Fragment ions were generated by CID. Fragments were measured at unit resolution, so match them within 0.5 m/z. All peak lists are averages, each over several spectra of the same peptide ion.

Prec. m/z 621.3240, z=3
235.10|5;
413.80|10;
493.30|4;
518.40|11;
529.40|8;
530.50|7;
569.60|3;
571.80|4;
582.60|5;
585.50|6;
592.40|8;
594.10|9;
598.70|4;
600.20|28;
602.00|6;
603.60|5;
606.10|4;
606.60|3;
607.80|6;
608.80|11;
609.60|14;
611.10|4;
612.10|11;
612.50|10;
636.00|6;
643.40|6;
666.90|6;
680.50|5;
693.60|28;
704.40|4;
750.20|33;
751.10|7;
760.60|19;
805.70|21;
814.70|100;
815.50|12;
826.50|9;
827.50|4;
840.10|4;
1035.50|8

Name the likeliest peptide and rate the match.
SM[+15.9949]ELDQSLDAIIASKPK
Estimated probability: 0.99
Not ruled out: n/a

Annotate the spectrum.
y6	643.40
y11 2+	571.80
y12 2+ +Q	636.00
y14 2+ +LD	750.20
y15 2+ +E	814.70
b2 +SM[+15.9949]	235.10
b5 +ELD	592.40
b9	1035.50
b9 2+	518.40
b12 2+ +AII	666.90
y15-H2O 2+	805.70
y13 2+ or b13-H2O 2+	693.60

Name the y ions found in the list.
y6, y11, y12, y14 and y15.

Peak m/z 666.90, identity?
m/z 666.90 corresponds to b12 2+, i.e. the first 12 residues (SMELDQSLDAII), charge 2+.

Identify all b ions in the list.
b2, b5, b9 and b12.

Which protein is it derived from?
mRNA export protein mlo3 (mlo3, Q09330), residues 2 to 18.